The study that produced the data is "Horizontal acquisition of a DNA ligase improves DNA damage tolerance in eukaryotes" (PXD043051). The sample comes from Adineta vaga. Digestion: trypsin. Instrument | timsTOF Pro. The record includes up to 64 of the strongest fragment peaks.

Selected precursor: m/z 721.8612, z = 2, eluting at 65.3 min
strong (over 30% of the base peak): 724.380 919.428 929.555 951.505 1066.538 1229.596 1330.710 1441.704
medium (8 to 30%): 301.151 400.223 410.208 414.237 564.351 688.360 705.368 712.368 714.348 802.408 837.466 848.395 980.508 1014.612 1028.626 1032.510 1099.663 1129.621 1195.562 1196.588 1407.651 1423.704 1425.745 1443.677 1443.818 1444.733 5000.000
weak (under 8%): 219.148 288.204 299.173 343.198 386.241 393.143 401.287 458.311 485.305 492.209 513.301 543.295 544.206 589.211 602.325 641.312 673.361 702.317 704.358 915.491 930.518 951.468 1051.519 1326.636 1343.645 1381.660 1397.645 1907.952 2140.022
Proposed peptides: {"VNYDNLC(cam)YLIR": "99%"}
Chemical formula: C64H99N17O19S; Precursor error: +3.8 ppm; Share of listed intensity explained: 24%; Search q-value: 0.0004; Stretches of unproven order: I10-R11
Labelled peaks:
  288.204 y(2)
  401.287 y(3)
  564.351 y(4)
  724.380 y(5)
  837.466 y(6)
  951.505 y(7)
  1066.538 y(8)
  1229.596 y(9)
  1343.645 y(10)
  492.209 b(4)
  702.317 b(6)-NH3
  393.143 NYD internal